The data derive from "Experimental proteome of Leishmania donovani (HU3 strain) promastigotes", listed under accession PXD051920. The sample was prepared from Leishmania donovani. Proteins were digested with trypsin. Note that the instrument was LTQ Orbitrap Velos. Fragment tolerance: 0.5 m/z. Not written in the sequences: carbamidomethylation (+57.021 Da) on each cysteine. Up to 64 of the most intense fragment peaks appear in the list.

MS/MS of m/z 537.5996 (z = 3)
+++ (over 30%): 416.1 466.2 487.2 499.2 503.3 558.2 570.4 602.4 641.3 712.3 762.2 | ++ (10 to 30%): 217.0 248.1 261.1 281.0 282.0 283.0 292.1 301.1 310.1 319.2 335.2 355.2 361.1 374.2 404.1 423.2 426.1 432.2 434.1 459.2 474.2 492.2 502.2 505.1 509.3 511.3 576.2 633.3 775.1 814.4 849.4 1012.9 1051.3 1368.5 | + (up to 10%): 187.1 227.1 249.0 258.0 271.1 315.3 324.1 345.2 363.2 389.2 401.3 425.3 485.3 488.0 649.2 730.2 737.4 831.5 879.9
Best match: KEPDYESCVAIATK (near certain, 99%)
Elemental formula: C69H111N17O25S; Calculated mass: 1609.7658 Da; Error: +6.9 ppm; Bonds covered: 8 of 13; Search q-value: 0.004
Explained peaks: 503.3 (y5), 602.4 (y6), 416.1 (b7-18^2 or y8-18^2), 762.2 (b6 or y7), 505.1 (b8^2), 319.2 (y3), 432.2 (y4), 633.3 (b5), 849.4 (y8 or b7), 248.1 (y2), 355.2 (b3), 301.1 (y3-18), 425.3 (b7^2 or y8^2), 485.3 (y5-18), 258.0 (b2)